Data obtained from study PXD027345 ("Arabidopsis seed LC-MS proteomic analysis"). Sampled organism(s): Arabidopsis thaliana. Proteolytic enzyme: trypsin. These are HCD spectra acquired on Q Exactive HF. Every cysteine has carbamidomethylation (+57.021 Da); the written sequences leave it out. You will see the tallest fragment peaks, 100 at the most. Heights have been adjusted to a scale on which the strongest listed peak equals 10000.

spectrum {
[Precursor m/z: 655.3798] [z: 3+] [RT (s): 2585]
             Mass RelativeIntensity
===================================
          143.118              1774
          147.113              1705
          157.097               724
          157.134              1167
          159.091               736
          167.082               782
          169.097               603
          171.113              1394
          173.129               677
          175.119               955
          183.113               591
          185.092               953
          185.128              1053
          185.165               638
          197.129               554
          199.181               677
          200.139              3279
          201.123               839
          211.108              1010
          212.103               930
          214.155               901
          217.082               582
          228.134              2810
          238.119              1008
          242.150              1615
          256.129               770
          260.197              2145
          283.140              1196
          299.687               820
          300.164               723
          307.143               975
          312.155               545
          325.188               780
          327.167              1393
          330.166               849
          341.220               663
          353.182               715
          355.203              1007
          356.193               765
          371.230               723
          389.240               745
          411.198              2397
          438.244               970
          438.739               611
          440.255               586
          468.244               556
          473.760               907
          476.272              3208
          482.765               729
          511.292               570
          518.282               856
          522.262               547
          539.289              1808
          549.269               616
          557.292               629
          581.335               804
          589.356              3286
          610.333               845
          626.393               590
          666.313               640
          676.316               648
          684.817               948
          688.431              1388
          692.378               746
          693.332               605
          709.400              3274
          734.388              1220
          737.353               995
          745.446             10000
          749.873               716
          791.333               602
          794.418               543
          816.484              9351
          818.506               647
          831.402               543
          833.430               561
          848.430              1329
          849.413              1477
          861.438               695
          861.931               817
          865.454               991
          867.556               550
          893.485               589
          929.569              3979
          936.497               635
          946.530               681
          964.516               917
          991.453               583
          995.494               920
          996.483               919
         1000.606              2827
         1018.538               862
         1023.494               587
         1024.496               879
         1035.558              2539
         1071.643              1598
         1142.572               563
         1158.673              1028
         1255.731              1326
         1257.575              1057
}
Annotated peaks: 147.113 y1; 260.197 y2; 389.240 y3; 476.272 y4; 589.356 y5; 688.431 y6; 745.446 y7; 816.484 y8; 929.569 y9; 1000.606 y10; 1071.643 y11; 1158.673 y12; 1255.731 y13; 171.113 b2; 709.400 b7; 355.203 b7++; 893.485 b9; 964.516 b10; 482.765 b10++; 1035.558 b11; 518.282 b11++; 371.230 y3-H2O; 692.378 b7-NH3; 438.244 b9-H2O++; 473.760 b10-H2O++; 1018.538 b11-NH3; 143.118 a2; 157.097 int. GV; 157.134 int. AL-CO; 167.082 int. PS-H2O; 169.097 int. PA; 173.129 int. LS-CO; 183.113 int. LS-H2O; 185.092 int. PS; 185.128 int. AL; 200.139 int. AK; 201.123 int. LS; 217.082 int. SE; 228.134 int. AGV; 238.119 int. PSA-H2O; 242.150 int. LAG; 256.129 int. PSA; 283.140 int. PAN; 312.155 int. LSE-H2O; 327.167 int. PSAA; 330.166 int. LSE; 341.220 int. LAGV; 411.198 int. PANQ
Candidates:
- VAKPANQPSAALAGVLSELK (confidence 0.99)
Monoisotopic mass: 1963.1102 Da
Error: +3.7 ppm
Bonds covered: 14 of 19
Measured neutral mass: 1963.118 Da
Order taken from the database: V1-A2, K3-Q7